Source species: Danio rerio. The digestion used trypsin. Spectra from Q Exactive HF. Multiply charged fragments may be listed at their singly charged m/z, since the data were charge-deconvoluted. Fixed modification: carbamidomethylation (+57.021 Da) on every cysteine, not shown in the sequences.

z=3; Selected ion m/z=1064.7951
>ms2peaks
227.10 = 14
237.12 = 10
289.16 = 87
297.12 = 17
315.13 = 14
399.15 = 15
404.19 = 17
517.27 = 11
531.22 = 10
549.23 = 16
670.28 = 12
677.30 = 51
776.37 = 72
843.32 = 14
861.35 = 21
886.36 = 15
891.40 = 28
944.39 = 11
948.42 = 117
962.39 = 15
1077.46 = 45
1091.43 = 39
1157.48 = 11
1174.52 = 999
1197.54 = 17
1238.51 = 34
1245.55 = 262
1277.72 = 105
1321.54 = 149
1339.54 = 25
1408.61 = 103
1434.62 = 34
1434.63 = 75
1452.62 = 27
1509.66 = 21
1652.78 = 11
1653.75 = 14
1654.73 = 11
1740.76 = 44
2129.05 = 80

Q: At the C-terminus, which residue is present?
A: R, arginine.

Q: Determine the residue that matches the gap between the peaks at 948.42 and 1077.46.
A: The observed gap, 129.04, agrees with the residue mass of glutamate (E), 129.04.

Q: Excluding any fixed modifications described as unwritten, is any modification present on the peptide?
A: None to report.

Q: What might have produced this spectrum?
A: AEGENCSLTEFTISGSTYAPEGDVCLDNR 99%

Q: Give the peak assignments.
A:
ion	m/z
y_2	289.16
y_3	404.19
y_4	517.27
y_5	677.30
y_6	776.37
y_7	891.40
y_8	948.42
y_9	1077.46
y_10	1174.52
y_11	1245.55
y_12	1408.61
y_13	1509.66
y_15	1653.75
y_16	1740.76
b_8	861.35
b_9	962.39
b_10	1091.43
b_11	1238.51
b_12	1339.54
b_13	1452.62
y_10-NH3	1157.48
b_8-H2O	843.32
b_9-H2O	944.39
b_12-H2O	1321.54
b_13-H2O	1434.62
int(PE)	227.10
int(PEGD)	399.15

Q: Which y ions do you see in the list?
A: y2, y3, y4, y5, y6, y7, y8, y9, y10, y11, y12, y13, y15 and y16.

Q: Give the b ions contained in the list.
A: b8, b9, b10, b11, b12 and b13.